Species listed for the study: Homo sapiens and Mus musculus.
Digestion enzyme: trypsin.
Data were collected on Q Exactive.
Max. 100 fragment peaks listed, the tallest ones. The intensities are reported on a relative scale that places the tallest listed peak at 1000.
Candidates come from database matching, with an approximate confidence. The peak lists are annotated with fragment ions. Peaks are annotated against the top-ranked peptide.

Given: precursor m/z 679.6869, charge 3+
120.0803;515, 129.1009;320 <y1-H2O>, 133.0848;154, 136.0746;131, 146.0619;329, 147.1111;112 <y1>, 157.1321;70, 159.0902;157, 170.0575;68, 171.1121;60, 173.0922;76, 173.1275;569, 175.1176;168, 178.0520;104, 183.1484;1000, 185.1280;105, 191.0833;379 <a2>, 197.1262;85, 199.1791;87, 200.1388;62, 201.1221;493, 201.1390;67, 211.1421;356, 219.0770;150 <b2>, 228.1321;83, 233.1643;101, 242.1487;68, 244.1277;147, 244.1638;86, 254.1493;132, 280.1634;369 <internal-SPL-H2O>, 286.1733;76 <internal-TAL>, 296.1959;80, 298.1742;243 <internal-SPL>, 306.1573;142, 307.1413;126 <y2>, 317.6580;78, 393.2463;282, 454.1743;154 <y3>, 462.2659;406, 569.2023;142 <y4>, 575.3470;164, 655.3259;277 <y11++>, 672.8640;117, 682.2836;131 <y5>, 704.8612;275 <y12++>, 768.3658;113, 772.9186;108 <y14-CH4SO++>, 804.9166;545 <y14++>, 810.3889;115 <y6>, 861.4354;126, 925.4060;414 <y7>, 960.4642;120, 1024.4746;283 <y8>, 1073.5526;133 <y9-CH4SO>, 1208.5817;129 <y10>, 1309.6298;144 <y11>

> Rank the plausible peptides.
MSPLSIVTALVDKIDM[+15.9949]C[+57.0215]K (prob. 0.99)

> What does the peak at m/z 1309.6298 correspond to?
The peak at m/z 1309.6298 belongs to y11, i.e. the last 11 residues (TALVDKIDMCK), charge 1+.

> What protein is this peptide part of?
Acyl-coenzyme A thioesterase 9, mitochondrial (ACOT9, Q9Y305, Homo sapiens), residues 139 to 156.

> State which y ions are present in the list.
y1, y2, y3, y4, y5, y6, y7, y8, y10, y11, y12 and y14.

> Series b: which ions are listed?
b2.